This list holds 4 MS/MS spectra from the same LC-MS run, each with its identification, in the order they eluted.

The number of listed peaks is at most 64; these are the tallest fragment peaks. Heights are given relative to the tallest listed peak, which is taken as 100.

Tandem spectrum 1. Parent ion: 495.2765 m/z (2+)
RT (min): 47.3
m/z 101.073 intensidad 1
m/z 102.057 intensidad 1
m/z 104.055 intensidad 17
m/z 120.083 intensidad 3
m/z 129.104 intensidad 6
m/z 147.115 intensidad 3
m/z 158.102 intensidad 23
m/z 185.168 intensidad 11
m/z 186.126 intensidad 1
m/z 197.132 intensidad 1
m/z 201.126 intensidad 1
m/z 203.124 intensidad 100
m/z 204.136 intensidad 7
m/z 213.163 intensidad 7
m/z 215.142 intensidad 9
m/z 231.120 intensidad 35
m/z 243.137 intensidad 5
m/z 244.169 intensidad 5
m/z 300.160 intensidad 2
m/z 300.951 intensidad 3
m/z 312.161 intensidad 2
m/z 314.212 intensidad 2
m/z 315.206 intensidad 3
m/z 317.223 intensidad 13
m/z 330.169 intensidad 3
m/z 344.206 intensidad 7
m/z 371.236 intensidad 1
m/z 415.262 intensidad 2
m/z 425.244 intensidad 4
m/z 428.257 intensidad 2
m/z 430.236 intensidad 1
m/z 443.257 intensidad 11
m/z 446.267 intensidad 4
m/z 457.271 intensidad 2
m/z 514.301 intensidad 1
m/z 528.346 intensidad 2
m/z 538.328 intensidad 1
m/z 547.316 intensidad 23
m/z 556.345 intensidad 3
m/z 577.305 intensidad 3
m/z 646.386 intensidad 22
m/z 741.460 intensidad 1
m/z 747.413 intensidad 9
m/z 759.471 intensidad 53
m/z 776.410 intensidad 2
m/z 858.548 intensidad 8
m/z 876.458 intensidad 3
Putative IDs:
1) LEGLFDAPK | 90%
Ion assignments:
m/z 101.073 intensidad 1 [unassigned]
m/z 102.057 intensidad 1 [E immonium]
m/z 104.055 intensidad 17 [unassigned]
m/z 120.083 intensidad 3 [F immonium]
m/z 129.104 intensidad 6 [y1-H2O]
m/z 147.115 intensidad 3 [y1]
m/z 158.102 intensidad 23 [unassigned]
m/z 185.168 intensidad 11 [unassigned]
m/z 186.126 intensidad 1 [unassigned]
m/z 197.132 intensidad 1 [unassigned]
m/z 201.126 intensidad 1 [unassigned]
m/z 203.124 intensidad 100 [unassigned]
m/z 204.136 intensidad 7 [unassigned]
m/z 213.163 intensidad 7 [unassigned]
m/z 215.142 intensidad 9 [a2]
m/z 231.120 intensidad 35 [unassigned]
m/z 243.137 intensidad 5 [b2]
m/z 244.169 intensidad 5 [y2]
m/z 300.160 intensidad 2 [b3]
m/z 300.951 intensidad 3 [unassigned]
m/z 312.161 intensidad 2 [unassigned]
m/z 314.212 intensidad 2 [unassigned]
m/z 315.206 intensidad 3 [y3]
m/z 317.223 intensidad 13 [unassigned]
m/z 330.169 intensidad 3 [unassigned]
m/z 344.206 intensidad 7 [unassigned]
m/z 371.236 intensidad 1 [unassigned]
m/z 415.262 intensidad 2 [unassigned]
m/z 425.244 intensidad 4 [unassigned]
m/z 428.257 intensidad 2 [unassigned]
m/z 430.236 intensidad 1 [y4]
m/z 443.257 intensidad 11 [unassigned]
m/z 446.267 intensidad 4 [unassigned]
m/z 457.271 intensidad 2 [unassigned]
m/z 514.301 intensidad 1 [unassigned]
m/z 528.346 intensidad 2 [unassigned]
m/z 538.328 intensidad 1 [unassigned]
m/z 547.316 intensidad 23 [unassigned]
m/z 556.345 intensidad 3 [unassigned]
m/z 577.305 intensidad 3 [y5]
m/z 646.386 intensidad 22 [unassigned]
m/z 741.460 intensidad 1 [unassigned]
m/z 747.413 intensidad 9 [y7]
m/z 759.471 intensidad 53 [unassigned]
m/z 776.410 intensidad 2 [unassigned]
m/z 858.548 intensidad 8 [unassigned]
m/z 876.458 intensidad 3 [y8]

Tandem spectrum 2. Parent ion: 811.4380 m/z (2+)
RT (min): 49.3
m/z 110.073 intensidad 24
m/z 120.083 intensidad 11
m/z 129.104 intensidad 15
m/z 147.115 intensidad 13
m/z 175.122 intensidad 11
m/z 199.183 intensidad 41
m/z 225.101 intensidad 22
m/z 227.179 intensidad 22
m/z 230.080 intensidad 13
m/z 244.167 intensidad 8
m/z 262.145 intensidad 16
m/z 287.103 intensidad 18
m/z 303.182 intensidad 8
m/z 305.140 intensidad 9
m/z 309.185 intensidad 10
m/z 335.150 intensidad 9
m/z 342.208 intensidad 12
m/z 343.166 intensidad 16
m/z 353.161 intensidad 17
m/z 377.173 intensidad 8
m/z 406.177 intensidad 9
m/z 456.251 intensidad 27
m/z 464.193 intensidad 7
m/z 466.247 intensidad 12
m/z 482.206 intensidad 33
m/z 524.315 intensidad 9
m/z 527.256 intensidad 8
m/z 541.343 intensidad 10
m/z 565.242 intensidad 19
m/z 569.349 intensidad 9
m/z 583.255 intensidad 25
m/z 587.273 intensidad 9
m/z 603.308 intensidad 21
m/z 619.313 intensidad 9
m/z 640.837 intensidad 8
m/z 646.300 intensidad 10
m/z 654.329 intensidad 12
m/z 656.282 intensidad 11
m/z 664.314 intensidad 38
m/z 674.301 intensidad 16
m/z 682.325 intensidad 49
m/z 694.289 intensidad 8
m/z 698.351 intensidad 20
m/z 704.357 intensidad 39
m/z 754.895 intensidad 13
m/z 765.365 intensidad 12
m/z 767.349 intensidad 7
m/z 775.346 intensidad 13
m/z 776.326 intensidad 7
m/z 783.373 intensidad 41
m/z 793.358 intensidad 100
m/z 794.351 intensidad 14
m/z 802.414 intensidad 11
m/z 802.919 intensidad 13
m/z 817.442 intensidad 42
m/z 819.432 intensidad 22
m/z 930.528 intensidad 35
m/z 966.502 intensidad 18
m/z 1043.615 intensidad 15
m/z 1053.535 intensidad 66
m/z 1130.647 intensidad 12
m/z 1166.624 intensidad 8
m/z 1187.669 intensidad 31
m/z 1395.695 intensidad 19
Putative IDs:
1) ILDNISFSLNKDDK | 99%
Ion assignments:
m/z 110.073 intensidad 24 [unassigned]
m/z 120.083 intensidad 11 [F immonium]
m/z 129.104 intensidad 15 [y1-H2O]
m/z 147.115 intensidad 13 [y1]
m/z 175.122 intensidad 11 [unassigned]
m/z 199.183 intensidad 41 [a2]
m/z 225.101 intensidad 22 [unassigned]
m/z 227.179 intensidad 22 [b2]
m/z 230.080 intensidad 13 [unassigned]
m/z 244.167 intensidad 8 [unassigned]
m/z 262.145 intensidad 16 [y2]
m/z 287.103 intensidad 18 [unassigned]
m/z 303.182 intensidad 8 [unassigned]
m/z 305.140 intensidad 9 [unassigned]
m/z 309.185 intensidad 10 [unassigned]
m/z 335.150 intensidad 9 [unassigned]
m/z 342.208 intensidad 12 [b3]
m/z 343.166 intensidad 16 [internal LDN]
m/z 353.161 intensidad 17 [unassigned]
m/z 377.173 intensidad 8 [y3]
m/z 406.177 intensidad 9 [unassigned]
m/z 456.251 intensidad 27 [b4]
m/z 464.193 intensidad 7 [unassigned]
m/z 466.247 intensidad 12 [unassigned]
m/z 482.206 intensidad 33 [unassigned]
m/z 524.315 intensidad 9 [unassigned]
m/z 527.256 intensidad 8 [unassigned]
m/z 541.343 intensidad 10 [unassigned]
m/z 565.242 intensidad 19 [unassigned]
m/z 569.349 intensidad 9 [unassigned]
m/z 583.255 intensidad 25 [unassigned]
m/z 587.273 intensidad 9 [unassigned]
m/z 603.308 intensidad 21 [unassigned]
m/z 619.313 intensidad 9 [y5]
m/z 640.837 intensidad 8 [y11^2]
m/z 646.300 intensidad 10 [unassigned]
m/z 654.329 intensidad 12 [unassigned]
m/z 656.282 intensidad 11 [unassigned]
m/z 664.314 intensidad 38 [unassigned]
m/z 674.301 intensidad 16 [unassigned]
m/z 682.325 intensidad 49 [unassigned]
m/z 694.289 intensidad 8 [unassigned]
m/z 698.351 intensidad 20 [y12^2]
m/z 704.357 intensidad 39 [unassigned]
m/z 754.895 intensidad 13 [y13^2]
m/z 765.365 intensidad 12 [unassigned]
m/z 767.349 intensidad 7 [unassigned]
m/z 775.346 intensidad 13 [unassigned]
m/z 776.326 intensidad 7 [unassigned]
m/z 783.373 intensidad 41 [unassigned]
m/z 793.358 intensidad 100 [unassigned]
m/z 794.351 intensidad 14 [unassigned]
m/z 802.414 intensidad 11 [unassigned]
m/z 802.919 intensidad 13 [p-NH3^2]
m/z 817.442 intensidad 42 [unassigned]
m/z 819.432 intensidad 22 [y7]
m/z 930.528 intensidad 35 [unassigned]
m/z 966.502 intensidad 18 [y8]
m/z 1043.615 intensidad 15 [unassigned]
m/z 1053.535 intensidad 66 [y9]
m/z 1130.647 intensidad 12 [unassigned]
m/z 1166.624 intensidad 8 [y10]
m/z 1187.669 intensidad 31 [unassigned]
m/z 1395.695 intensidad 19 [y12]
Likely co-fragmented peptide: GDNFGSLIITHYQR/2 at m/z 810.92, with y1 175.122, b3 287.103, y2 303.182, y3 466.247, y4 603.308, y5 704.357, y6 817.442, y7 930.528, y8 1043.615, y9 1130.647, y10 1187.669

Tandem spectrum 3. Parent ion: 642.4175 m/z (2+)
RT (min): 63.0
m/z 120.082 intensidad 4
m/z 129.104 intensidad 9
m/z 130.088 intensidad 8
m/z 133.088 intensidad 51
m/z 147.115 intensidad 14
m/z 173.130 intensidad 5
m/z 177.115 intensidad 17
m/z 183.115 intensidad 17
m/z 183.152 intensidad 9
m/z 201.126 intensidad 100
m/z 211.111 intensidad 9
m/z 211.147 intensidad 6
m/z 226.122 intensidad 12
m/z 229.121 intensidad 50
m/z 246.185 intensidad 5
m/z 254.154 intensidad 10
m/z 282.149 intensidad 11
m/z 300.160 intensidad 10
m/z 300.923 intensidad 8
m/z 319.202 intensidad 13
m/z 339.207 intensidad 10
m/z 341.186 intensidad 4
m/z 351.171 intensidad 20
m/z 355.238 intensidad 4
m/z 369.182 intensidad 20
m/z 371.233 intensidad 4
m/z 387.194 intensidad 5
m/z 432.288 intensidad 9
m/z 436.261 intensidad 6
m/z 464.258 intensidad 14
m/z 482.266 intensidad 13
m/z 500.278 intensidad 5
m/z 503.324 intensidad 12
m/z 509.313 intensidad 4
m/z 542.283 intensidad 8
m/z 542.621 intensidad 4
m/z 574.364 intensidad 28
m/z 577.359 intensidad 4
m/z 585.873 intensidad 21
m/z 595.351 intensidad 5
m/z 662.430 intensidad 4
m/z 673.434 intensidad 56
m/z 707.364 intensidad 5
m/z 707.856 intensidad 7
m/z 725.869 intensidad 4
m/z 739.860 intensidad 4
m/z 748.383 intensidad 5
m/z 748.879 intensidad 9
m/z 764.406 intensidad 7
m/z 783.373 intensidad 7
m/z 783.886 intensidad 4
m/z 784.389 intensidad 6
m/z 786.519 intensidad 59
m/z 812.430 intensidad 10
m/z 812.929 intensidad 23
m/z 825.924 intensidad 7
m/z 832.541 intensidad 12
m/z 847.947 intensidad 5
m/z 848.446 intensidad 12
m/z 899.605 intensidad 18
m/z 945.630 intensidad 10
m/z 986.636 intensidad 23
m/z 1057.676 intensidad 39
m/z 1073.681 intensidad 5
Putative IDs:
1) IPQLGLGVFLVK | 90%
Ion assignments:
m/z 120.082 intensidad 4 [F immonium]
m/z 129.104 intensidad 9 [y1-H2O]
m/z 130.088 intensidad 8 [y1-NH3]
m/z 133.088 intensidad 51 [unassigned]
m/z 147.115 intensidad 14 [y1]
m/z 173.130 intensidad 5 [unassigned]
m/z 177.115 intensidad 17 [unassigned]
m/z 183.115 intensidad 17 [unassigned]
m/z 183.152 intensidad 9 [a2]
m/z 201.126 intensidad 100 [unassigned]
m/z 211.111 intensidad 9 [unassigned]
m/z 211.147 intensidad 6 [b2]
m/z 226.122 intensidad 12 [unassigned]
m/z 229.121 intensidad 50 [unassigned]
m/z 246.185 intensidad 5 [y2]
m/z 254.154 intensidad 10 [unassigned]
m/z 282.149 intensidad 11 [unassigned]
m/z 300.160 intensidad 10 [unassigned]
m/z 300.923 intensidad 8 [unassigned]
m/z 319.202 intensidad 13 [unassigned]
m/z 339.207 intensidad 10 [b3]
m/z 341.186 intensidad 4 [unassigned]
m/z 351.171 intensidad 20 [unassigned]
m/z 355.238 intensidad 4 [unassigned]
m/z 369.182 intensidad 20 [unassigned]
m/z 371.233 intensidad 4 [unassigned]
m/z 387.194 intensidad 5 [unassigned]
m/z 432.288 intensidad 9 [unassigned]
m/z 436.261 intensidad 6 [unassigned]
m/z 464.258 intensidad 14 [unassigned]
m/z 482.266 intensidad 13 [unassigned]
m/z 500.278 intensidad 5 [unassigned]
m/z 503.324 intensidad 12 [unassigned]
m/z 509.313 intensidad 4 [b5]
m/z 542.283 intensidad 8 [unassigned]
m/z 542.621 intensidad 4 [unassigned]
m/z 574.364 intensidad 28 [unassigned]
m/z 577.359 intensidad 4 [y11-NH3^2]
m/z 585.873 intensidad 21 [y11^2]
m/z 595.351 intensidad 5 [unassigned]
m/z 662.430 intensidad 4 [y6]
m/z 673.434 intensidad 56 [unassigned]
m/z 707.364 intensidad 5 [unassigned]
m/z 707.856 intensidad 7 [unassigned]
m/z 725.869 intensidad 4 [unassigned]
m/z 739.860 intensidad 4 [unassigned]
m/z 748.383 intensidad 5 [unassigned]
m/z 748.879 intensidad 9 [unassigned]
m/z 764.406 intensidad 7 [unassigned]
m/z 783.373 intensidad 7 [unassigned]
m/z 783.886 intensidad 4 [unassigned]
m/z 784.389 intensidad 6 [unassigned]
m/z 786.519 intensidad 59 [unassigned]
m/z 812.430 intensidad 10 [unassigned]
m/z 812.929 intensidad 23 [unassigned]
m/z 825.924 intensidad 7 [unassigned]
m/z 832.541 intensidad 12 [y8]
m/z 847.947 intensidad 5 [unassigned]
m/z 848.446 intensidad 12 [unassigned]
m/z 899.605 intensidad 18 [unassigned]
m/z 945.630 intensidad 10 [y9]
m/z 986.636 intensidad 23 [unassigned]
m/z 1057.676 intensidad 39 [unassigned]
m/z 1073.681 intensidad 5 [y10]
Likely co-fragmented peptide: EVASLIVAALTAK/2 at m/z 643.40, with b2 229.121, b3 300.160, y3 319.202, b4 387.194, y4 432.288, b5 500.278, y5 503.324, y6 574.364, y7 673.434, y8 786.519, y9 899.605, y10 986.636, y11 1057.676

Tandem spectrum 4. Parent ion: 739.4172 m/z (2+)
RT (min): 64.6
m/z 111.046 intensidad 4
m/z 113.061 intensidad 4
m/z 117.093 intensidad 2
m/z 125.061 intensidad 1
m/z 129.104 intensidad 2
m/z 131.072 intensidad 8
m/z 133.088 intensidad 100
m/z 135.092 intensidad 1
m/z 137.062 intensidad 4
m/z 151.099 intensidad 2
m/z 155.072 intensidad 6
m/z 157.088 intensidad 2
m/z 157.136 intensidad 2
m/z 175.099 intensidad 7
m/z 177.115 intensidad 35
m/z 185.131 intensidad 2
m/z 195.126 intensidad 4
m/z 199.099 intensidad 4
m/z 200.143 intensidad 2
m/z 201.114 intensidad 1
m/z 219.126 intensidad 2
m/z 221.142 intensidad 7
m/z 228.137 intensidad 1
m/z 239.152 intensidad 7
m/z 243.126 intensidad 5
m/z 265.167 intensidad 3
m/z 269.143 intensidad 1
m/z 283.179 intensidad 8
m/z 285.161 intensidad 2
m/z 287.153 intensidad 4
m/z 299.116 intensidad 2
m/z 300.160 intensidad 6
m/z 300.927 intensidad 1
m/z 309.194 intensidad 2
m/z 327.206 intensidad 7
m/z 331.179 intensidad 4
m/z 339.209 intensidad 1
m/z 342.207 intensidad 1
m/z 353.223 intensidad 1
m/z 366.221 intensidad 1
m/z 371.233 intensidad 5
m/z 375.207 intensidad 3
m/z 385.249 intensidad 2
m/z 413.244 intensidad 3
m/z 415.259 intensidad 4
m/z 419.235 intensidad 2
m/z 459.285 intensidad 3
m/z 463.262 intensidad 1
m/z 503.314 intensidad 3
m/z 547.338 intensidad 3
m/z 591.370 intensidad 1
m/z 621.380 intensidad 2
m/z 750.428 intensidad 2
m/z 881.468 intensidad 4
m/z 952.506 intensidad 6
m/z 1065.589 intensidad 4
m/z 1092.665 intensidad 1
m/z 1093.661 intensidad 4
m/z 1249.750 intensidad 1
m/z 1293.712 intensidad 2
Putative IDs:
1) ALDILAMEGLIYR | 90%
Ion assignments:
m/z 111.046 intensidad 4 [unassigned]
m/z 113.061 intensidad 4 [unassigned]
m/z 117.093 intensidad 2 [unassigned]
m/z 125.061 intensidad 1 [unassigned]
m/z 129.104 intensidad 2 [unassigned]
m/z 131.072 intensidad 8 [unassigned]
m/z 133.088 intensidad 100 [unassigned]
m/z 135.092 intensidad 1 [unassigned]
m/z 137.062 intensidad 4 [unassigned]
m/z 151.099 intensidad 2 [unassigned]
m/z 155.072 intensidad 6 [unassigned]
m/z 157.088 intensidad 2 [unassigned]
m/z 157.136 intensidad 2 [a2]
m/z 175.099 intensidad 7 [unassigned]
m/z 177.115 intensidad 35 [unassigned]
m/z 185.131 intensidad 2 [b2]
m/z 195.126 intensidad 4 [unassigned]
m/z 199.099 intensidad 4 [unassigned]
m/z 200.143 intensidad 2 [unassigned]
m/z 201.114 intensidad 1 [unassigned]
m/z 219.126 intensidad 2 [unassigned]
m/z 221.142 intensidad 7 [unassigned]
m/z 228.137 intensidad 1 [unassigned]
m/z 239.152 intensidad 7 [unassigned]
m/z 243.126 intensidad 5 [unassigned]
m/z 265.167 intensidad 3 [unassigned]
m/z 269.143 intensidad 1 [unassigned]
m/z 283.179 intensidad 8 [unassigned]
m/z 285.161 intensidad 2 [unassigned]
m/z 287.153 intensidad 4 [unassigned]
m/z 299.116 intensidad 2 [unassigned]
m/z 300.160 intensidad 6 [b3]
m/z 300.927 intensidad 1 [unassigned]
m/z 309.194 intensidad 2 [unassigned]
m/z 327.206 intensidad 7 [unassigned]
m/z 331.179 intensidad 4 [unassigned]
m/z 339.209 intensidad 1 [unassigned]
m/z 342.207 intensidad 1 [unassigned]
m/z 353.223 intensidad 1 [unassigned]
m/z 366.221 intensidad 1 [unassigned]
m/z 371.233 intensidad 5 [unassigned]
m/z 375.207 intensidad 3 [unassigned]
m/z 385.249 intensidad 2 [a4]
m/z 413.244 intensidad 3 [b4]
m/z 415.259 intensidad 4 [unassigned]
m/z 419.235 intensidad 2 [unassigned]
m/z 459.285 intensidad 3 [unassigned]
m/z 463.262 intensidad 1 [unassigned]
m/z 503.314 intensidad 3 [unassigned]
m/z 547.338 intensidad 3 [y4-NH3]
m/z 591.370 intensidad 1 [unassigned]
m/z 621.380 intensidad 2 [y5]
m/z 750.428 intensidad 2 [y6]
m/z 881.468 intensidad 4 [y7]
m/z 952.506 intensidad 6 [y8]
m/z 1065.589 intensidad 4 [y9]
m/z 1092.665 intensidad 1 [unassigned]
m/z 1093.661 intensidad 4 [unassigned]
m/z 1249.750 intensidad 1 [unassigned]
m/z 1293.712 intensidad 2 [y11]

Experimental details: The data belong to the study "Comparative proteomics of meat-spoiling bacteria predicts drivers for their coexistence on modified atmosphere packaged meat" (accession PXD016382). Enzymatic digestion was performed using trypsin. Acquisition: HCD on Q Exactive HF-X.